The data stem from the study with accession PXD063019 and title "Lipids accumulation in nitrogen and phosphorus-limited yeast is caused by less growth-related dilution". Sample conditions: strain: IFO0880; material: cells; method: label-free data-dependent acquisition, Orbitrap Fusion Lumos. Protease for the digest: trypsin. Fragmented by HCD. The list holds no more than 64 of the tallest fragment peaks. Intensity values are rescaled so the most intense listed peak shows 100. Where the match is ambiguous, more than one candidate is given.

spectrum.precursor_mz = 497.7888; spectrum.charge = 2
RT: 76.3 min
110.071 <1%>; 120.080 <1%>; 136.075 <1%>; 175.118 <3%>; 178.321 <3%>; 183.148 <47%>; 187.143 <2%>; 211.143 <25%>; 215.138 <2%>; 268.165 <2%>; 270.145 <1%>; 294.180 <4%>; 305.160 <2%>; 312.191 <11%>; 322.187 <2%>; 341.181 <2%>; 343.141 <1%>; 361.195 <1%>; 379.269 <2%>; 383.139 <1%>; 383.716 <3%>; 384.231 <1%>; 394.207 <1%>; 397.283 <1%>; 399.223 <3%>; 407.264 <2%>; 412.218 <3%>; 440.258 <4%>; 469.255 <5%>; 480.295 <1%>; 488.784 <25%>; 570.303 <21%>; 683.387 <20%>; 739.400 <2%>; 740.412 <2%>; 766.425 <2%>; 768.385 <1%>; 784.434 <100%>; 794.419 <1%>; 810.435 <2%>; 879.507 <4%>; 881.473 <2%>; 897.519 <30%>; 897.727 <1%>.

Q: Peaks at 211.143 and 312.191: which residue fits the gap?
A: The distance between the peaks is 101.048, which fits the residue mass of threonine (T), 101.048.

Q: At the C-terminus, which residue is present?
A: That is arginine (R).

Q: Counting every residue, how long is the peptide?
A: The peptide has 8 residues.

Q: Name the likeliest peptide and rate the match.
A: PLTITFFR
ID confidence: 99%
Runners-up: -

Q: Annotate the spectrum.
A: {"Imm-F": 120.080, "y_1": 175.118, "a_2": 183.148, "internal LT-CO": 187.143, "b_2": 211.143, "internal LT": 215.138, "b_3-H2O": 294.180, "y_2-NH3": 305.160, "b_3": 312.191, "y_2": 322.187, "y_6-H2O 2+": 383.716, "b_4-H2O": 407.264, "y_7-H2O 2+": 440.258, "y_3": 469.255, "parent-H2O 2+": 488.784, "y_4": 570.303, "y_5": 683.387, "y_6-H2O": 766.425, "y_6": 784.434, "y_7-H2O": 879.507, "y_7": 897.519}

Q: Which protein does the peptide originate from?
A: Glucosidase 2 subunit beta (Rt10032_c09g3854, A0A511KHI9, Rhodotorula toruloides), residues 173 to 180; number of other genes with the same peptide: 2.